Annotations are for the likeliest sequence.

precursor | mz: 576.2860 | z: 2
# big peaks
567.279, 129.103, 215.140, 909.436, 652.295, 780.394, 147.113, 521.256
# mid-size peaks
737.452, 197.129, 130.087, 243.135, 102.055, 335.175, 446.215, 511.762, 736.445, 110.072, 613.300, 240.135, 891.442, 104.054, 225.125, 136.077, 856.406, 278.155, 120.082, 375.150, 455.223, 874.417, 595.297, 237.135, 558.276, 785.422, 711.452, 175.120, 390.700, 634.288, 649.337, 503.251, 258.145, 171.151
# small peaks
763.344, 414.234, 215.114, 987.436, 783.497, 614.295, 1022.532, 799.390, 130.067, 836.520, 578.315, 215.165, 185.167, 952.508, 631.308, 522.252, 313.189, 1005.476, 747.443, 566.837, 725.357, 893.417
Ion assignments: 147.113: y1+, 278.155: y2+, 335.175: y3+, 521.256: y4+, 652.295: y5+, 780.394: y6+, 390.700: y6++, 909.436: y7+, 455.223: y7++, 1022.532: y8+, 511.762: y8++, 243.135: b2+, 631.308: b5+, 874.417: b7+, 129.103: y1-H2O+, 130.087: y1-NH3+, 446.215: y7-H2O++, 503.251: y8-NH3++, 225.125: b2-H2O+, 613.300: b5-H2O+, 614.295: b5-NH3+, 799.390: b6-H2O+, 856.406: b7-H2O+, 987.436: b8-H2O+, 102.055: a1+, 215.140: a2+, 567.279: precursor-H2O++, 240.135: internal-EK-H2O, 258.145: internal-EK, 375.150: internal-MWG, 104.054: immonium M
Putative peptide: ELEKMWGMK
Reliability: 99%
Modified residues: none | Mass error: +5.2 ppm | Explained intensity: 75% | Protein: Phenylacetate-coenzyme A ligase (SAMN02745219_02829, A0A1M6KAR2) | Residues: 221-229 | Order taken from the database: none

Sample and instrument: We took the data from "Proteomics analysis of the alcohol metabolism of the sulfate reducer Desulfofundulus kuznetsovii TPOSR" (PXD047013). Source species: Desulfofundulus sp. TPOSR. Recorded for this sample: strain: TPOSR (DSM 110707); genome: GCF_011393055.1; material: cells; treatment: lactate (20 mM) as electron donor; time: mid-exponential phase. The protein sample was treated with trypsin for digestion. Tandem mass spectra were obtained on Orbitrap Exploris 480 by means of HCD fragmentation.